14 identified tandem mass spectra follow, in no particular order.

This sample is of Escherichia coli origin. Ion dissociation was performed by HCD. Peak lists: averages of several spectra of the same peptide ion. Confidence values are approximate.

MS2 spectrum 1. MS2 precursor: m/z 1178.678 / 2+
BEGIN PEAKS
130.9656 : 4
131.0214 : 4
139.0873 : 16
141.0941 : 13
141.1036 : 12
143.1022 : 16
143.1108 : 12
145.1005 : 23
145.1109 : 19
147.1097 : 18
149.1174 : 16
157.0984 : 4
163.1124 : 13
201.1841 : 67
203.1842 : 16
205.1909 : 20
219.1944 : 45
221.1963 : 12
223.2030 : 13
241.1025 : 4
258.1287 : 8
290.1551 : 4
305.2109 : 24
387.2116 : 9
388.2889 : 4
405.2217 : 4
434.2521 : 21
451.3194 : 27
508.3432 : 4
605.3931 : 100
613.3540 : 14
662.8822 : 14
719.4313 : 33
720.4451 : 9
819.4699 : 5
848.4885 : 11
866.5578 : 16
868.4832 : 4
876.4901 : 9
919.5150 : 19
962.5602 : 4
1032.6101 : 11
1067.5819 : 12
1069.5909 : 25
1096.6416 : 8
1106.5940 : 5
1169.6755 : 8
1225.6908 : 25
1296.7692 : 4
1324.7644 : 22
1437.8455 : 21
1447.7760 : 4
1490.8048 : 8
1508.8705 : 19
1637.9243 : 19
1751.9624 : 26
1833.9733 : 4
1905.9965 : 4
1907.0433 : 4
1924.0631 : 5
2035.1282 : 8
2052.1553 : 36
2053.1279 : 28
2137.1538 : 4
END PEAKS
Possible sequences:
  (+304.21)-EK(+304.21)TEEVIAENPGK(+304.21) (0.99)
Calculated monoisotopic mass: 2355.3414 Da
Source protein: 6-phosphogluconate dehydrogenase, decarboxylating (gnd, P00350)
Position in protein: 37-49
Fragment annotation: [(305.2109, "intact tag"), (434.2521, "b1"), (451.3194, "y1"), (508.3432, "y2"), (605.3931, "y3"), (662.8822, "b6^2"), (719.4313, "y4"), (720.4451, "y4 M+1"), (819.4699, "b9^2"), (848.4885, "y5"), (866.5578, "b2"), (876.4901, "b10^2"), (919.5150, "y6"), (1032.6101, "y7"), (1096.6416, "b4"), (1169.6755, "p-H2O^2"), (1225.6908, "b5"), (1296.7692, "a6"), (1324.7644, "b6"), (1437.8455, "b7"), (1490.8048, "y11"), (1508.8705, "b8"), (1637.9243, "b9"), (1751.9624, "b10")]

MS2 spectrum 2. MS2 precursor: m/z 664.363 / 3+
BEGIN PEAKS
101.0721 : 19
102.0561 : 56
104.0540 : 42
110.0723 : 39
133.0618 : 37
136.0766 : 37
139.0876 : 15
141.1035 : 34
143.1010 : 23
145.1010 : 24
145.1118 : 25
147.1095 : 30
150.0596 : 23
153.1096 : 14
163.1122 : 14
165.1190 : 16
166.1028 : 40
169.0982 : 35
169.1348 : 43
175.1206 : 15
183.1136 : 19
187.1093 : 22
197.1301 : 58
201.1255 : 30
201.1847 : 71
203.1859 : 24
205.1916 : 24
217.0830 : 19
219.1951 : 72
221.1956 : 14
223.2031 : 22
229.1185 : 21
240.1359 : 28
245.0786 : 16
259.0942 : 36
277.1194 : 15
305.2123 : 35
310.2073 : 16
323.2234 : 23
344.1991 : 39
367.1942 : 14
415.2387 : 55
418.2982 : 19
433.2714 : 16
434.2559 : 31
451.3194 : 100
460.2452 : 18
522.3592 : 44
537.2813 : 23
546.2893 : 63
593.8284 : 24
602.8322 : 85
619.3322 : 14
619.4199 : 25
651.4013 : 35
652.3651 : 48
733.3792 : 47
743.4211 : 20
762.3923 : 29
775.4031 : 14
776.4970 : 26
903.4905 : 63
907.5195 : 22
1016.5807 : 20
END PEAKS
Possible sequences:
  (+304.21)-EANNLGIPVFAIVDTN (0.90)
Calculated monoisotopic mass: 1990.0678 Da
Source protein: Small ribosomal subunit protein uS2 (rpsB, P0A7V0)
Position in protein: 175-190
Fragment annotation: [(102.0561, "immonium E"), (133.0618, "y1"), (217.0830, "y2-NH3"), (305.2123, "intact tag"), (434.2559, "b1"), (619.3322, "b3"), (733.3792, "b4"), (903.4905, "b6"), (1016.5807, "b7")]

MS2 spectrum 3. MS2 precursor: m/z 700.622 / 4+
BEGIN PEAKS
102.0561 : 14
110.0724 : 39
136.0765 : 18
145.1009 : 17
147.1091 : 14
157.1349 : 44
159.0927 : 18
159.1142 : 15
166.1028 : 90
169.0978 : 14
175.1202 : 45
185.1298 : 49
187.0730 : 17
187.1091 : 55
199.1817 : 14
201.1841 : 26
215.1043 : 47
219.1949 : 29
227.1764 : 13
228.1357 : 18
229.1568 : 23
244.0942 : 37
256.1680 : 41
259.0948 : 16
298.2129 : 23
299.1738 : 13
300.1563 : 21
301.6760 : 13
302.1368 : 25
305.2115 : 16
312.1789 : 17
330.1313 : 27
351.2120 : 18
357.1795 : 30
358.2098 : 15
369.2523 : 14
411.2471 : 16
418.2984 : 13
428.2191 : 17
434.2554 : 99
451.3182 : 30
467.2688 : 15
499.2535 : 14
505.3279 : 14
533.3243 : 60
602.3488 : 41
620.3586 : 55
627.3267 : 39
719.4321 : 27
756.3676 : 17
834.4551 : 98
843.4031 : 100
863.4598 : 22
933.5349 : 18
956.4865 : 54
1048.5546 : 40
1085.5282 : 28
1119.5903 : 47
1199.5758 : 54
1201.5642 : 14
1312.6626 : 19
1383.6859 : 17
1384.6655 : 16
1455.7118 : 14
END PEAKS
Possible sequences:
  (+304.21)-EVSVDVDALLAAINEISESEVHR (0.99)
Calculated monoisotopic mass: 2798.4605 Da
Source protein: Uncharacterized protein YodD (yodD, P64519)
Position in protein: 14-36
Fragment annotation: [(102.0561, "immonium E"), (110.0724, "immonium H"), (157.1349, "AL-CO internal"), (159.1142, "VS-CO internal"), (169.0978, "VS-H2O internal"), (175.1202, "y1"), (185.1298, "AL internal"), (187.0730, "DA internal"), (187.1091, "VS internal"), (199.1817, "LL-CO internal"), (215.1043, "VD internal"), (227.1764, "LL internal"), (228.1357, "IN internal"), (244.0942, "NE internal"), (256.1680, "LAA internal"), (298.2129, "ALL internal"), (299.1738, "AIN internal"), (300.1563, "DAL internal"), (302.1368, "SVD internal"), (305.2115, "intact tag"), (312.1789, "y2"), (330.1313, "DVD internal"), (357.1795, "INE internal"), (369.2523, "ALLA internal"), (411.2471, "y3"), (428.2191, "AINE internal"), (434.2554, "b1"), (505.3279, "a2"), (533.3243, "b2"), (602.3488, "b3-H2O"), (620.3586, "b3"), (627.3267, "y5"), (719.4321, "b4"), (756.3676, "y6"), (834.4551, "b5"), (843.4031, "y7"), (933.5349, "b6"), (956.4865, "y8"), (1048.5546, "b7"), (1085.5282, "y9"), (1119.5903, "b8"), (1199.5758, "y10"), (1312.6626, "y11"), (1383.6859, "y12")]

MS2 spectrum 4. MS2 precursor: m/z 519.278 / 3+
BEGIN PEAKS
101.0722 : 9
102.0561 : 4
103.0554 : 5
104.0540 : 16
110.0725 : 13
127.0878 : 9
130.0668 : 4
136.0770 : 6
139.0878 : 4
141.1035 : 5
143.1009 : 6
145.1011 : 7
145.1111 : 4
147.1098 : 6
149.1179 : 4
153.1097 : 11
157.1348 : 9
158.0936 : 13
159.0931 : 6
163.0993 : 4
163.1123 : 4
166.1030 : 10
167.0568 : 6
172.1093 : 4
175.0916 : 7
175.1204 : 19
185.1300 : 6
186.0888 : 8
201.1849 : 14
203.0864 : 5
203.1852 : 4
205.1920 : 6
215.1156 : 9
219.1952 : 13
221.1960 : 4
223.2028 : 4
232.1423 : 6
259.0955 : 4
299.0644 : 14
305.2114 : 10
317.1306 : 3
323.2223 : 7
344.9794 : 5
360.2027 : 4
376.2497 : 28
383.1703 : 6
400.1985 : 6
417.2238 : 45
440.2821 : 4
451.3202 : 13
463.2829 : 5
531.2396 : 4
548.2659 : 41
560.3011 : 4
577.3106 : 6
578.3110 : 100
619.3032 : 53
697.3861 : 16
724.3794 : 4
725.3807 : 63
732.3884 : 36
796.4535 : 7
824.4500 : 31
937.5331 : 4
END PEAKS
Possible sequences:
  (+304.21)-ASDFVLAMGQGR (0.99)
Calculated monoisotopic mass: 1554.8131 Da
Source protein: Trigger factor (tig, P0A850)
Position in protein: 182-193
Fragment annotation: [(101.0722, "immonium Q"), (104.0540, "immonium M"), (157.1348, "LA-CO internal"), (158.0936, "y1-NH3"), (175.0916, "AM-CO internal"), (175.1204, "y1"), (185.1300, "LA internal"), (186.0888, "GQ internal"), (203.0864, "AM internal"), (215.1156, "y2-NH3"), (232.1423, "y2"), (305.2114, "intact tag"), (317.1306, "MGQ internal"), (360.2027, "y3"), (376.2497, "b1"), (400.1985, "y4-NH3"), (417.2238, "y4"), (463.2829, "b2"), (531.2396, "y5-NH3"), (548.2659, "y5"), (560.3011, "b3-H2O"), (578.3110, "b3"), (619.3032, "y6"), (697.3861, "a4"), (725.3807, "b4"), (732.3884, "y7"), (796.4535, "a5"), (824.4500, "b5"), (937.5331, "b6")]

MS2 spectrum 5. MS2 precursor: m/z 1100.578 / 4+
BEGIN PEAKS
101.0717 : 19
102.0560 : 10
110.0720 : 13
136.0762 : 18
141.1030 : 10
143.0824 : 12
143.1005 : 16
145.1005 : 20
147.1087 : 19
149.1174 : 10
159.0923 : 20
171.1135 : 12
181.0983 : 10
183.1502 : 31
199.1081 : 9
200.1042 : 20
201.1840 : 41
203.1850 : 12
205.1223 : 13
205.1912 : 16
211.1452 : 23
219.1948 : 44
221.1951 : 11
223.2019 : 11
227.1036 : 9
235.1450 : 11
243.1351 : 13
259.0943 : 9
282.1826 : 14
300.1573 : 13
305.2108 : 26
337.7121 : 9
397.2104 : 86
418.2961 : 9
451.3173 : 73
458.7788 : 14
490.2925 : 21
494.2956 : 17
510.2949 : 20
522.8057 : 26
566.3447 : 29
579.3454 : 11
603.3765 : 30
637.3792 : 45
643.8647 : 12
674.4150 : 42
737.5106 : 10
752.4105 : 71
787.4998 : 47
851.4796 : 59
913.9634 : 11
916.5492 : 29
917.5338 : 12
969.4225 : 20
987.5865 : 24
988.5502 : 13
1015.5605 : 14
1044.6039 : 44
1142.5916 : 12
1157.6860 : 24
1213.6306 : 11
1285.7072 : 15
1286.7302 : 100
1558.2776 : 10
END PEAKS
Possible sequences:
  (+304.21)-GQIAIEAGLEPLADLLWSDPSHTPEVAAAQYVDADK(+304.21) (0.90)
Calculated monoisotopic mass: 4398.2845 Da
Fragment annotation: [(101.0717, "immonium Q"), (102.0560, "immonium E"), (110.0720, "immonium H"), (136.0762, "immonium Y"), (143.0824, "AA internal"), (159.0923, "immonium W"), (171.1135, "GL internal"), (181.0983, "TP-H2O internal"), (183.1502, "PL-CO internal"), (199.1081, "TP internal"), (200.1042, "AQ internal"), (211.1452, "PL internal"), (227.1036, "EP internal"), (243.1351, "IE internal"), (282.1826, "PLA internal"), (300.1573, "GLE internal"), (305.2108, "intact tag"), (397.2104, "GLEP internal"), (451.3173, "y1"), (490.2925, "b2"), (510.2949, "PLADL internal"), (566.3447, "y2"), (603.3765, "b3"), (637.3792, "y3"), (674.4150, "b4"), (752.4105, "y4"), (787.4998, "b5"), (851.4796, "y5"), (916.5492, "b6"), (987.5865, "b7"), (1044.6039, "b8"), (1142.5916, "y7"), (1157.6860, "b9"), (1213.6306, "y8"), (1286.7302, "b10")]

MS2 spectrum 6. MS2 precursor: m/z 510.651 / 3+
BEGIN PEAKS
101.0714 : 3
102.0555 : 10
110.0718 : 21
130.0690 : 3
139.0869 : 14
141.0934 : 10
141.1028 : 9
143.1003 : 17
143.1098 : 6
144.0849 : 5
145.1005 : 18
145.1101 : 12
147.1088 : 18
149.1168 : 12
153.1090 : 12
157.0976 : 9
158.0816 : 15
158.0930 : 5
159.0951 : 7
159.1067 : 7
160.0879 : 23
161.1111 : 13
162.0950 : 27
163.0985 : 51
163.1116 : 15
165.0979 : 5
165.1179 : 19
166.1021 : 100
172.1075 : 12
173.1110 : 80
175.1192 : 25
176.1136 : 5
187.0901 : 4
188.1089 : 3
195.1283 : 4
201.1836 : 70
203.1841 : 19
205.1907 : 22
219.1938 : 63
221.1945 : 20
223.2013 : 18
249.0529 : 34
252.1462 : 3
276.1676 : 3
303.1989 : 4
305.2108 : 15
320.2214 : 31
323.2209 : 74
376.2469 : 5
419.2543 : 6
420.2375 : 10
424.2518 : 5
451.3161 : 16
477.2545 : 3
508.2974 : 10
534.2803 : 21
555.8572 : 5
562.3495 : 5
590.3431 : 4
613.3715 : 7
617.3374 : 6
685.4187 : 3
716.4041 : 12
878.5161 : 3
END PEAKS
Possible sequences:
  (+304.21)-DGLK(+304.21)PVHR (0.90)
Calculated monoisotopic mass: 1528.9299 Da
Source protein: DNA gyrase subunit A (gyrA, P0AES4)
Position in protein: 39-46
Fragment annotation: [(110.0718, "immonium H"), (158.0930, "y1-NH3"), (175.1192, "y1"), (305.2108, "intact tag"), (420.2375, "b1"), (477.2545, "b2"), (508.2974, "y4"), (555.8572, "y7^2"), (562.3495, "a3"), (590.3431, "b3")]

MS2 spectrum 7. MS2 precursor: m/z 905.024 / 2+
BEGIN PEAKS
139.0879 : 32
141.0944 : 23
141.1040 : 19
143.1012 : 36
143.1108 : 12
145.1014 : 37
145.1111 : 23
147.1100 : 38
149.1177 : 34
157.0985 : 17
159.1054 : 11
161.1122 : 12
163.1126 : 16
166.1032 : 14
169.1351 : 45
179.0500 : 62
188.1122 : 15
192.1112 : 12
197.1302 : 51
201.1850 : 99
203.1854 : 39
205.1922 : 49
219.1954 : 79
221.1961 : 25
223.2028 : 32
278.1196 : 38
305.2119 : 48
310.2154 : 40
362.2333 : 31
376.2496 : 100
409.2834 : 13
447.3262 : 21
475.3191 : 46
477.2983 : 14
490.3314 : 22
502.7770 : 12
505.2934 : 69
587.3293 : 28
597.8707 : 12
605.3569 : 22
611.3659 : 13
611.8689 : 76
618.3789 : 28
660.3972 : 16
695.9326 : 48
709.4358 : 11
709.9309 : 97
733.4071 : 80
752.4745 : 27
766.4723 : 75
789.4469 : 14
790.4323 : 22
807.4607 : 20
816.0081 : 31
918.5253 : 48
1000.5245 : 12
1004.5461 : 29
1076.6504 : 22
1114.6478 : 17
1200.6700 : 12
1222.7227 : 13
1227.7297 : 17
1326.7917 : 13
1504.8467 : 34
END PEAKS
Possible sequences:
  (+304.21)-AELDGK(+304.21)PVIVC(+57.02) (0.99)
Calculated monoisotopic mass: 1808.0327 Da
Source protein: Uridine phosphorylase (udp, P12758)
Position in protein: 55-65
Fragment annotation: [(179.0500, "y1"), (278.1196, "y2"), (305.2119, "intact tag"), (310.2154, "PVI internal"), (376.2496, "b1"), (409.2834, "PVIV internal"), (477.2983, "a2"), (505.2934, "b2"), (587.3293, "y5"), (605.3569, "DGK(+304.21) internal"), (611.8689, "b6^2"), (618.3789, "b3"), (660.3972, "b7^2"), (709.9309, "b8^2"), (733.4071, "b4"), (766.4723, "b9^2"), (790.4323, "b5"), (816.0081, "b10^2"), (1076.6504, "y7"), (1222.7227, "b6")]

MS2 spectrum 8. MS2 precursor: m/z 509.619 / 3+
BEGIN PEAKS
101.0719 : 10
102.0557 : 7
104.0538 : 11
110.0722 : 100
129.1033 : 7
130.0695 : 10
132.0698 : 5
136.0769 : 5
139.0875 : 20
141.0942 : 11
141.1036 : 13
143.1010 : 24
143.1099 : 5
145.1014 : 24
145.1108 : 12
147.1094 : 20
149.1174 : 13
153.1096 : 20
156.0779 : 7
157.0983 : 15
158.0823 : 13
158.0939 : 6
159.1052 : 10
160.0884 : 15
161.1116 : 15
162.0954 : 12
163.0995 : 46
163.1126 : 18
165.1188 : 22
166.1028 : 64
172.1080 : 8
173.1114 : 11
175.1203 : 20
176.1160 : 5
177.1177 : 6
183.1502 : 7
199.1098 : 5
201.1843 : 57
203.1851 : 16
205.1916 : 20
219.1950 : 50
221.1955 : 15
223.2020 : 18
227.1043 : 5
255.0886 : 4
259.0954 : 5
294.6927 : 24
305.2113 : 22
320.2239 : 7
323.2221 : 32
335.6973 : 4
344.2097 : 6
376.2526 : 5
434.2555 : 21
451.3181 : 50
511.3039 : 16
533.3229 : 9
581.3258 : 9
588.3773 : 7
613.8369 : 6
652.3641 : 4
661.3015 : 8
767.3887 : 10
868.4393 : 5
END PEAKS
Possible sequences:
  (+304.21)-EFADTAHK(+304.21) (0.99)
Calculated monoisotopic mass: 1525.8350 Da
Source protein: Respiratory nitrate reductase 2 alpha chain (narZ, P19319)
Position in protein: 524-531
Fragment annotation: [(102.0557, "immonium E"), (110.0722, "immonium H"), (294.6927, "y2^2"), (305.2113, "intact tag"), (434.2555, "b1"), (451.3181, "y1"), (581.3258, "b2"), (588.3773, "y2"), (652.3641, "b3"), (767.3887, "b4"), (868.4393, "b5")]

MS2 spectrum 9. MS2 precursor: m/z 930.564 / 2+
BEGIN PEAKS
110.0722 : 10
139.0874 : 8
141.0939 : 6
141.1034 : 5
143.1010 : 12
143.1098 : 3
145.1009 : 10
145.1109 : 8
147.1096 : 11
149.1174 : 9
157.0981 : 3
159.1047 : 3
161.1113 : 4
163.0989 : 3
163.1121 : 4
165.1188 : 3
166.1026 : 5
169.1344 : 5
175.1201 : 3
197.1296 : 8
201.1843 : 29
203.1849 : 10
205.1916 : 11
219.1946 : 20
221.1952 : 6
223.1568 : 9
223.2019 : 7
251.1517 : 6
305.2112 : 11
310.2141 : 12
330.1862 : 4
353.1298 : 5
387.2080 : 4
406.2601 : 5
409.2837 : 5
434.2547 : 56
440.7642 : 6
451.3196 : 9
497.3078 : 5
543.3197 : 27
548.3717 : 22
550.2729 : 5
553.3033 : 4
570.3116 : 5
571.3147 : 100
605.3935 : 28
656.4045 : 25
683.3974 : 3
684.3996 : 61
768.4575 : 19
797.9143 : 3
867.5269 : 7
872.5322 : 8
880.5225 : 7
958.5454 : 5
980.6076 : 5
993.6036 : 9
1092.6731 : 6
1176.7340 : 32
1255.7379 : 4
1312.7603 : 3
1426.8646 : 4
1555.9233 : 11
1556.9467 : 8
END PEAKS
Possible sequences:
  (+304.21)-EHIPVLVYGPK(+304.21) (0.99)
Calculated monoisotopic mass: 1859.1130 Da
Source protein: Phosphopentomutase (deoB, P0A6K6)
Position in protein: 362-372
Fragment annotation: [(110.0722, "immonium H"), (169.1344, "PV-CO internal"), (197.1296, "PV internal"), (223.1568, "HI-CO internal"), (251.1517, "HI internal"), (305.2112, "intact tag"), (310.2141, "IPV internal"), (406.2601, "a1"), (409.2837, "PVLV internal"), (434.2547, "b1"), (440.7642, "b5^2"), (451.3196, "y1"), (497.3078, "b6^2"), (543.3197, "a2"), (548.3717, "y2"), (553.3033, "b2-H2O"), (571.3147, "b2"), (605.3935, "y3"), (656.4045, "a3"), (684.3996, "b3"), (768.4575, "y4"), (867.5269, "y5"), (880.5225, "b5"), (980.6076, "y6"), (993.6036, "b6"), (1092.6731, "b7"), (1176.7340, "y8"), (1255.7379, "b8"), (1312.7603, "b9"), (1426.8646, "y10")]

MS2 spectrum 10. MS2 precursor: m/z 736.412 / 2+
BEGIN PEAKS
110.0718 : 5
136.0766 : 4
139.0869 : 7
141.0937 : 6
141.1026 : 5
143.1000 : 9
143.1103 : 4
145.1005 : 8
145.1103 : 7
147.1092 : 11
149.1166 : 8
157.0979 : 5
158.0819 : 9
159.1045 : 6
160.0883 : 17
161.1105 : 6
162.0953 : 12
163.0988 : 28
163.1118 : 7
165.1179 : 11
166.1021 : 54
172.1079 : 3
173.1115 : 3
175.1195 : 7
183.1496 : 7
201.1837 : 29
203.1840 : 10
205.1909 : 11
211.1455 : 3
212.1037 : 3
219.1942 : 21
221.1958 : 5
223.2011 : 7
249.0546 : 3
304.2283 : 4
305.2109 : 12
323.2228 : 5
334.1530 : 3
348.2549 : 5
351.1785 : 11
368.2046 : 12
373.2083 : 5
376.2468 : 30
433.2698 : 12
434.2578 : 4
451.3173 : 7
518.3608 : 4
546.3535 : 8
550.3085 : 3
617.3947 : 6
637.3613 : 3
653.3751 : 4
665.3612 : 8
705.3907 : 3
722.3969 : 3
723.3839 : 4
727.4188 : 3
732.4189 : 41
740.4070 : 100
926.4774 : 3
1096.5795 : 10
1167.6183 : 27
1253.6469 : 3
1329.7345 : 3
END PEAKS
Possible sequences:
  (+304.21)-AGLADPNRPIGS (0.99)
Calculated monoisotopic mass: 1470.8097 Da
Source protein: Chaperone protein ClpB (clpB, P63284)
Position in protein: 589-600
Fragment annotation: [(305.2109, "intact tag"), (348.2549, "a1"), (368.2046, "PNR internal"), (373.2083, "y4"), (376.2468, "b1"), (433.2698, "b2"), (518.3608, "a3"), (546.3535, "b3"), (550.3085, "b8^2"), (617.3947, "b4"), (722.3969, "y7-H2O"), (723.3839, "y7-NH3"), (727.4188, "p-H2O^2"), (732.4189, "b5"), (740.4070, "y7"), (926.4774, "y9"), (1096.5795, "y11")]

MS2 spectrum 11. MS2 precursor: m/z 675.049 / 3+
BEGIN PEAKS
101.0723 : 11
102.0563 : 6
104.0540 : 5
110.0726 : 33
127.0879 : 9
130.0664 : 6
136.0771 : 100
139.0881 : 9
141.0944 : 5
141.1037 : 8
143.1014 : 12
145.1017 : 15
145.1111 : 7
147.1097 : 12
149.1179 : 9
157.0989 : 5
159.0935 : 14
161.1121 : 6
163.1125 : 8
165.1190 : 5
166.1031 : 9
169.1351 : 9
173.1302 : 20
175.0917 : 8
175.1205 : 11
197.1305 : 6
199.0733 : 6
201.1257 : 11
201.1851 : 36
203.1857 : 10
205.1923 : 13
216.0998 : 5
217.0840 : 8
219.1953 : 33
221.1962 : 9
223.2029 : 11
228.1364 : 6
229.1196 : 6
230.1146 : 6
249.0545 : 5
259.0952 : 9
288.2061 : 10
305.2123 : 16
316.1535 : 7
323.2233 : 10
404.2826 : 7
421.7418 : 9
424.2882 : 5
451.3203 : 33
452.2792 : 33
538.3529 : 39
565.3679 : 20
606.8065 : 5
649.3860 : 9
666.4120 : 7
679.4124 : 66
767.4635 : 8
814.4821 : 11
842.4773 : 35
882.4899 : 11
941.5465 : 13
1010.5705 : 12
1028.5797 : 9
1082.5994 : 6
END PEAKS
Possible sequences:
  (+304.21)-FLNYVSLDTQSK(+304.21) (0.99)
Calculated monoisotopic mass: 2022.1247 Da
Source protein: Peptidase T (pepT, P29745)
Position in protein: 8-19
Fragment annotation: [(101.0723, "immonium Q"), (136.0771, "immonium Y"), (173.1302, "SL-CO internal"), (199.0733, "DT-H2O internal"), (201.1257, "SL internal"), (216.0998, "QS internal"), (217.0840, "DT internal"), (228.1364, "LN internal"), (229.1196, "LD internal"), (230.1146, "TQ internal"), (305.2123, "intact tag"), (316.1535, "SLD internal"), (424.2882, "a1"), (451.3203, "y1"), (452.2792, "b1"), (538.3529, "y2"), (565.3679, "b2"), (649.3860, "y3-NH3"), (666.4120, "y3"), (679.4124, "b3"), (767.4635, "y4"), (814.4821, "a4"), (842.4773, "b4"), (882.4899, "y5"), (941.5465, "b5"), (1010.5705, "b6-H2O"), (1028.5797, "b6"), (1082.5994, "y7")]

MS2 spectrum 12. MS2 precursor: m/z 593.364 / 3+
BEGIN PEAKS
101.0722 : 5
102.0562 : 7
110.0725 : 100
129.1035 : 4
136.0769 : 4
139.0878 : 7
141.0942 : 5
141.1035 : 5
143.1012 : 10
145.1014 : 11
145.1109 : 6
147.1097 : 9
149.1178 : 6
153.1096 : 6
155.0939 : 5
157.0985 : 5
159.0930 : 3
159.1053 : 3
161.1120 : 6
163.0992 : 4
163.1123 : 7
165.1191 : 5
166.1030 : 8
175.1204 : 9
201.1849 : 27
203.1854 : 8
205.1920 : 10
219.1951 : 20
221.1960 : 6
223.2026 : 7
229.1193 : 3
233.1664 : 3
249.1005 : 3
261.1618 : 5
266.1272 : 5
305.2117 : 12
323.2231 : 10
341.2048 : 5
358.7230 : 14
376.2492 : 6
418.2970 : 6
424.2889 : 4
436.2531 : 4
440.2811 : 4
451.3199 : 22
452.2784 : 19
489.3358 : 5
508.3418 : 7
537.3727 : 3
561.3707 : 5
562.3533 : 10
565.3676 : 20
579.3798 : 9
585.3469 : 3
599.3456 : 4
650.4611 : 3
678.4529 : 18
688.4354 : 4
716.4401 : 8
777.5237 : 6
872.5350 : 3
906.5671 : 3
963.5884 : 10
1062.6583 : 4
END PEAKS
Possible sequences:
  (+304.21)-FLLVEGVHQK(+304.21) (0.99)
Calculated monoisotopic mass: 1777.0712 Da
Source protein: D-3-phosphoglycerate dehydrogenase (serA, P0A9T0)
Position in protein: 13-22
Fragment annotation: [(101.0722, "immonium Q"), (102.0562, "immonium E"), (110.0725, "immonium H"), (129.1035, "GV-CO internal"), (157.0985, "GV internal"), (229.1193, "VE internal"), (266.1272, "HQ internal"), (305.2117, "intact tag"), (358.7230, "y3^2"), (424.2889, "a1"), (451.3199, "y1"), (452.2784, "b1"), (537.3727, "a2"), (561.3707, "y2-H2O"), (562.3533, "y2-NH3"), (565.3676, "b2"), (579.3798, "y2"), (650.4611, "a3"), (678.4529, "b3"), (716.4401, "y3"), (777.5237, "b4"), (872.5350, "y5"), (906.5671, "b5"), (963.5884, "b6"), (1062.6583, "b7")]

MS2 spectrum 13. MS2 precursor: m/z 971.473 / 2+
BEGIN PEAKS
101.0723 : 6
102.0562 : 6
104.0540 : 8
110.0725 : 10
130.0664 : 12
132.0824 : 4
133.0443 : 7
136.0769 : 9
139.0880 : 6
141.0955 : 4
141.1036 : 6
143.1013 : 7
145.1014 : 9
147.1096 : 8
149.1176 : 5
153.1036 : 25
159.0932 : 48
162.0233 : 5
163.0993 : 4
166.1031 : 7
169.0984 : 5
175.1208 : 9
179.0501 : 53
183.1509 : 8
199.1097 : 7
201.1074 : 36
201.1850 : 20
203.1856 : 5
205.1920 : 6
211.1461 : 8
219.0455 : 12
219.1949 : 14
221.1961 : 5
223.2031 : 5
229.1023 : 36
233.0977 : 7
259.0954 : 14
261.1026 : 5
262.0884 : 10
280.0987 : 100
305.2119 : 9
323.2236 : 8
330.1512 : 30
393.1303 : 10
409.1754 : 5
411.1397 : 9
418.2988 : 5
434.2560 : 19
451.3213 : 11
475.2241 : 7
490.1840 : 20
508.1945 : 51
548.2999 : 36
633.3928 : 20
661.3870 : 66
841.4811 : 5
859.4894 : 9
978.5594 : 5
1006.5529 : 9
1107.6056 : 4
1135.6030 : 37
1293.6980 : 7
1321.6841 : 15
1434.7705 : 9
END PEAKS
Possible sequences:
  (+304.21)-ENLPTFEWLPMTC(+57.02) (0.99)
Calculated monoisotopic mass: 1940.9319 Da
Source protein: UPF0260 protein YcgN (ycgN, P0A8L5)
Position in protein: 84-96
Fragment annotation: [(102.0562, "immonium E"), (104.0540, "immonium M"), (133.0443, "immonium C(cam)"), (159.0932, "immonium W"), (179.0501, "y1"), (183.1509, "LP-CO internal"), (199.1097, "PT internal"), (201.1074, "PM-CO internal"), (211.1461, "LP internal"), (229.1023, "PM internal"), (233.0977, "MT internal"), (262.0884, "y2-H2O"), (280.0987, "y2"), (305.2119, "intact tag"), (330.1512, "PMT internal"), (393.1303, "y3-H2O"), (411.1397, "y3"), (434.2560, "b1"), (475.2241, "PTFE internal"), (490.1840, "y4-H2O"), (508.1945, "y4"), (548.2999, "b2"), (633.3928, "a3"), (661.3870, "b3"), (841.4811, "b5-H2O"), (859.4894, "b5"), (978.5594, "a6"), (1006.5529, "b6"), (1107.6056, "a7"), (1135.6030, "b7"), (1293.6980, "a8"), (1321.6841, "b8"), (1434.7705, "b9")]

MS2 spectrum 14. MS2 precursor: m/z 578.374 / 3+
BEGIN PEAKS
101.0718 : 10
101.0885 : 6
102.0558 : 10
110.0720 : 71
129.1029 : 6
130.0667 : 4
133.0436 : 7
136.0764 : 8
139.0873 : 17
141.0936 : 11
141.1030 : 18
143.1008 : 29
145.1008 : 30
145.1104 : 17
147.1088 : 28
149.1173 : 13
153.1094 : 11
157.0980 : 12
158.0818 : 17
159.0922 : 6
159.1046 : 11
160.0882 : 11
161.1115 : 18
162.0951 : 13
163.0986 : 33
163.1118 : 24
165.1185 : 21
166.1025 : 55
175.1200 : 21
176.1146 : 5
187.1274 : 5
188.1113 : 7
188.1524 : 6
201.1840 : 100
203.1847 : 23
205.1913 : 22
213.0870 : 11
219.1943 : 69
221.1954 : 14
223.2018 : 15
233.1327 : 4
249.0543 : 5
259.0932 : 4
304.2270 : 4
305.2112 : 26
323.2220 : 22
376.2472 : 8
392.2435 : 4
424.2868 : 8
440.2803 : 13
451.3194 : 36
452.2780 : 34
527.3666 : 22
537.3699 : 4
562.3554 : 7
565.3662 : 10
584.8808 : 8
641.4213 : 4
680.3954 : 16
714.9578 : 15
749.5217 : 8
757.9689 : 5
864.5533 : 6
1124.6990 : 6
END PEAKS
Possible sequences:
  (+304.21)-FIN(+0.98)GLK(+304.21)K(+304.21) (0.90)
Calculated monoisotopic mass: 1732.1015 Da
Source protein: Large ribosomal subunit protein bL20 (rplT, P0A7L3)
Position in protein: 79-85
Fragment annotation: [(305.2112, "intact tag"), (424.2868, "a1"), (451.3194, "y1"), (452.2780, "b1"), (527.3666, "y4^2"), (537.3699, "a2"), (565.3662, "b2"), (584.8808, "y5^2"), (641.4213, "y6^2"), (680.3954, "b3")]